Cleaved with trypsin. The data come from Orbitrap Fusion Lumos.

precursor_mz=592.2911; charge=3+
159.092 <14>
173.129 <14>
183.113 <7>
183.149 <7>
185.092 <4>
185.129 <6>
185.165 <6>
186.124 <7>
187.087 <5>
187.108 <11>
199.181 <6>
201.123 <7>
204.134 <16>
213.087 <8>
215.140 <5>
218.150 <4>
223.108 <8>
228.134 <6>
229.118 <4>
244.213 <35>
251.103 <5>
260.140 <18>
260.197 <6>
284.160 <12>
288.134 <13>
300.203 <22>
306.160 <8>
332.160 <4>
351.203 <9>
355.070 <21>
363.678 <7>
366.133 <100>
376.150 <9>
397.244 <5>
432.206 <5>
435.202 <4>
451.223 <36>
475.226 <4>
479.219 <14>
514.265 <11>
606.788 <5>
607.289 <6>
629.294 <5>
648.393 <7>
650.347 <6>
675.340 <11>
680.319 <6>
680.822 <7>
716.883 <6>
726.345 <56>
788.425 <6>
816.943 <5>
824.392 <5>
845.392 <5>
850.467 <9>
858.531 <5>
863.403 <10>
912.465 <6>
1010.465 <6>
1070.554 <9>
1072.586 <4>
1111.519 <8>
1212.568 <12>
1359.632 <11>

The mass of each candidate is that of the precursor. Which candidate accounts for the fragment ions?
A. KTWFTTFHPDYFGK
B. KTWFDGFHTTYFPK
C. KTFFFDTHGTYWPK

The answer is KTWFTTFHPDYFGK, option A.

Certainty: confident
Marked peaks: {"159.092": "Imm-W", "186.124": "y2-H2O", "187.108": "y2-NH3", "204.134": "y2", "351.203": "y3", "363.678": "y6^2+", "376.150": "PDY internal", "432.206": "y7^2+", "435.202": "TWF internal", "514.265": "y4", "606.788": "y10^2+", "607.289": "y10^2+ M+1", "629.294": "y5", "680.319": "y11^2+", "680.822": "y11^2+ M+1", "726.345": "y6", "845.392": "y7-H2O", "863.403": "y7", "912.465": "b7", "1010.465": "y8", "1111.519": "y9", "1212.568": "y10", "1359.632": "y11"}